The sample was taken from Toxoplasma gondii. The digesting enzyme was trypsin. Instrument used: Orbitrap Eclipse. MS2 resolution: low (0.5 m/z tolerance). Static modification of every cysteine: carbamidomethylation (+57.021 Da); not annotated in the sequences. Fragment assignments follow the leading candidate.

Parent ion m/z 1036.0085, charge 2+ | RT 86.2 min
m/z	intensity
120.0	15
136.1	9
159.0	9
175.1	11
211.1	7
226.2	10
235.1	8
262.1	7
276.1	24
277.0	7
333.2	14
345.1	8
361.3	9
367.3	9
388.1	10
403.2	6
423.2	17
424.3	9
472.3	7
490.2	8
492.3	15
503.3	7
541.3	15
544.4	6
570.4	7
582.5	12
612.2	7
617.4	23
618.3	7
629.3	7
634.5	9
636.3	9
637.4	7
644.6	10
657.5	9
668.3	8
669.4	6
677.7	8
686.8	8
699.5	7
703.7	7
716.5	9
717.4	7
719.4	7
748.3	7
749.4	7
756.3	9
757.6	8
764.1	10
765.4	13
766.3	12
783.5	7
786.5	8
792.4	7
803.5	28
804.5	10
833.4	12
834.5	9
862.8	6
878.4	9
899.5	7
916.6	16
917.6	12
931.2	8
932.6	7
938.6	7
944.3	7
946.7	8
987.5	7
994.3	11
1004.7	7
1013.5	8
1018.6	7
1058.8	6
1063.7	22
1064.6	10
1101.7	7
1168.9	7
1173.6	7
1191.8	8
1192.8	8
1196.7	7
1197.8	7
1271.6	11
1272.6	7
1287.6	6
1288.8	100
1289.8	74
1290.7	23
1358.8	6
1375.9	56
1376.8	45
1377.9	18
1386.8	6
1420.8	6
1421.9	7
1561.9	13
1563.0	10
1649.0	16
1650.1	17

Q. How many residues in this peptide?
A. Peptide length = 18 residues.

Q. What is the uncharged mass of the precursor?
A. First m/z − 1.00728, then × 2: 2070.002 Da.

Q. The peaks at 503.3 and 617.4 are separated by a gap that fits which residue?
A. They sit 114.1 apart, and that matches asparagine (N) (residue mass 114.0).

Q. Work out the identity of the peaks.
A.
y1 +R 175.1
y3 +AS 333.2
y5 +GL 503.3
y6 +N 617.4
y7 +V 716.5
y8 +S 803.5
y9 +L 916.6
y10 +F 1063.7
y11 +Q 1191.8
y12 +P 1288.8
y13 +S 1375.9
y14 +W 1561.9
y15 +S 1649.0
b2 +FQ 276.1
b3 +M[Oxidation] 423.2
b6 +SWS 783.5
y7-NH3 699.5
y8-NH3 786.5
y9-NH3 899.5
y13-NH3 1358.8
b4-H2O 492.3
b6-H2O 765.4
a5 668.3
y6 13C 618.3
y8 13C 804.5
y10 13C 1064.6
y12 13C 1289.8
y13 13C 1376.8
y14 13C 1563.0
y15 13C 1650.1

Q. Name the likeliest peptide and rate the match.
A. FQM[Oxidation]SWSPQFLSVNGLASR - 99%

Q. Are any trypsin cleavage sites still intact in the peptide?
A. There are none.

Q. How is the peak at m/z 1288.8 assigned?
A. The peak at m/z 1288.8 is assigned to y12, which represents the last 12 residues (PQFLSVNGLASR), charge 1+.